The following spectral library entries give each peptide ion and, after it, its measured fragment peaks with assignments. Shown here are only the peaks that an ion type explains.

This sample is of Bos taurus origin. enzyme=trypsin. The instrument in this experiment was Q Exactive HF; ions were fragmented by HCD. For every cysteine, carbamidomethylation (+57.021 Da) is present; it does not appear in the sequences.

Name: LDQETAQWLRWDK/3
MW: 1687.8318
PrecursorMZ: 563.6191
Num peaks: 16
147.112 42 y1
159.091 20 immonium W
201.123 57 a2
229.118 40 b2
244.093 24 internal-DQ
551.795 26 y8²⁺
602.313 46 y9²⁺
657.838 25 y10-H2O²⁺
666.838 54 y10²⁺
721.856 42 y11-H2O²⁺
722.360 79 y11-NH3²⁺
730.867 53 y11²⁺
779.381 18 y12-H2O²⁺
788.387 100 y12²⁺
886.454 18 y6-NH3
903.491 42 y6
Conf.: very high